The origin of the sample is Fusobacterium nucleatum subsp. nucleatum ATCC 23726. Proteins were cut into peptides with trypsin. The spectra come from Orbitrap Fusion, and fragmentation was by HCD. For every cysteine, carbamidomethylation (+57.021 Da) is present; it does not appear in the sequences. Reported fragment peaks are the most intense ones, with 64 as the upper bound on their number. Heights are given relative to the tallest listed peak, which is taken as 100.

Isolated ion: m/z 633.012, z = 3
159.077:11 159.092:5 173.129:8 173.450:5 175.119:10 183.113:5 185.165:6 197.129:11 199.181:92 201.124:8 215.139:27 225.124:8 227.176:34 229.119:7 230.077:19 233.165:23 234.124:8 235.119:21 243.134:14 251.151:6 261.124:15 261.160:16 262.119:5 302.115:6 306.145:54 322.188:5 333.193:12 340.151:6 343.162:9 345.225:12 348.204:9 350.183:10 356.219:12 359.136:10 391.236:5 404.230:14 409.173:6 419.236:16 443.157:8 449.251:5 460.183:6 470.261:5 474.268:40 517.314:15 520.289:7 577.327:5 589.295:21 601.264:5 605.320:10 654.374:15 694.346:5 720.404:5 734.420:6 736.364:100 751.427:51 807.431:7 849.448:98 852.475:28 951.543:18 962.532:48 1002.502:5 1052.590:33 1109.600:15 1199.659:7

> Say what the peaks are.
m/z 333.193: y(2) +WK
m/z 404.230: y(3) +A
m/z 517.314: y(4) +L
m/z 654.374: y(5) +H
m/z 751.427: y(6) +P
m/z 852.475: y(7) +T
m/z 951.543: y(8) +V
m/z 1052.590: y(9) +T
m/z 1199.659: y(10) +F
m/z 227.176: b(2) +LL
m/z 356.219: b(3) +E
m/z 199.181: a(2)
m/z 322.188: int. HLA
m/z 343.162: int. LDN
m/z 348.204: int. PHL
m/z 449.251: int. TPHL
m/z 605.320: int. PHLAW
m/z 159.092: imm(W)

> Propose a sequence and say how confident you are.
LLELDNFTVTPHLAWK
Chance of being right: 99%

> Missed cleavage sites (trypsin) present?
The peptide contains none.

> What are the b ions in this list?
b2 and b3.